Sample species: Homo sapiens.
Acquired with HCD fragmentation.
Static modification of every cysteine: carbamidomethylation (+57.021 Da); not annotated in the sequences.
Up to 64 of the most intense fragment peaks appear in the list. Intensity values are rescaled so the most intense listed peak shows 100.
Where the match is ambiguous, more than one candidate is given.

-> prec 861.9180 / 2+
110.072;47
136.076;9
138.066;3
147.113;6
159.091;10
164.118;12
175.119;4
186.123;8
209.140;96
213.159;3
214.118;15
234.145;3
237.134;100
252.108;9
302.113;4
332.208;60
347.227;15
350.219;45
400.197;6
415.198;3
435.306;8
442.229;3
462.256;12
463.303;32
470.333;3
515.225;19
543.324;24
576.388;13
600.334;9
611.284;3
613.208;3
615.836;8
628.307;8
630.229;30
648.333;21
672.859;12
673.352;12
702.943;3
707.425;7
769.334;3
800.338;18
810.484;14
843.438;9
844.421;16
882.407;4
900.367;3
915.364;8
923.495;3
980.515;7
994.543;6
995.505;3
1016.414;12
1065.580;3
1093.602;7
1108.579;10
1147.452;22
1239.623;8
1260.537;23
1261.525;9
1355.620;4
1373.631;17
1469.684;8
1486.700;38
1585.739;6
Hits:
1. HVIILMTDGLHNMGGD - confident
Modified residues: none | Calculated monoisotopic mass: 1721.8229 Da | Mass error: -0.8 ppm | Share of listed intensity explained: 69% | Bonds covered: 11 of 15 | From protein: Complement factor B (CFB, P00751) | Organism: Homo sapiens | Precursor neutral mass: 1721.821 Da | Residues the ladder does not order: H1-V2, M13-D16
Assignments: 630.229 y6 | 800.338 y8 | 915.364 y9 | 1016.414 y10 | 1147.452 y11 | 1260.537 y12 | 1373.631 y13 | 1486.700 y14 | 237.134 b2 | 350.219 b3 | 463.303 b4 | 576.388 b5 | 707.425 b6 | 923.495 b8 | 462.256 b8^2+ | 980.515 b9 | 1093.602 b10 | 615.836 b11^2+ | 672.859 b12^2+ | 613.208 y6-NH3 | 1355.620 y13-H2O | 1469.684 y14-NH3 | 332.208 b3-H2O | 209.140 a2 | 435.306 a4 | 213.159 VI internal | 252.108 HN internal | 110.072 H immonium